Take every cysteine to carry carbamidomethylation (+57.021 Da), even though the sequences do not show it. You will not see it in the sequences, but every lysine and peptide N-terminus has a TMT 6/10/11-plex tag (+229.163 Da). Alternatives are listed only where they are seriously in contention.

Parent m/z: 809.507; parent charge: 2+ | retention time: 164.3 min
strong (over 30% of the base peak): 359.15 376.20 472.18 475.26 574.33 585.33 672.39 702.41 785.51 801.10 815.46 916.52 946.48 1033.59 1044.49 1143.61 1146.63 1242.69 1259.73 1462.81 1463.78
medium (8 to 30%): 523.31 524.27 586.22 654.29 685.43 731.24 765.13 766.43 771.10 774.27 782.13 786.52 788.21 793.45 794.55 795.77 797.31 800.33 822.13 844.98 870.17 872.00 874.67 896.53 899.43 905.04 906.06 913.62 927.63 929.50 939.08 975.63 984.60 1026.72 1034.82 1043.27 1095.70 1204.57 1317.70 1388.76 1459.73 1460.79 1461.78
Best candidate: ELISMIQVVK
Chance of being right: 99%
Other contenders: none
Elemental formula: C68[13C]8H134N14[15N]2O19S; Theoretical neutral mass: 1616.9941 Da; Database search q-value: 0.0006; Source protein: Receptor-type tyrosine-protein phosphatase C (PTPRC, P08575); Order taken from the database: none
Annotated peaks:
359.15  b1
376.20  y1
472.18  b2
475.26  y2
574.33  y3
585.33  b3
586.22  b3 isotope
654.29  b4-H2O
672.39  b4
685.43  y4-NH3
702.41  y4
800.33  precursor-H2O++
815.46  y5
916.52  b6
929.50  y6-NH3
946.48  y6
1033.59  y7
1044.49  b7
1143.61  b8
1146.63  y8
1242.69  b9
1259.73  y9

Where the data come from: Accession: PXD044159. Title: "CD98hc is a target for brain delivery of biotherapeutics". The material is from Homo sapiens. Proteolysis: trypsin. Acquisition details: instrument Orbitrap Fusion, fragmentation CID. Low-resolution MS/MS; allow 0.5 m/z on fragment masses.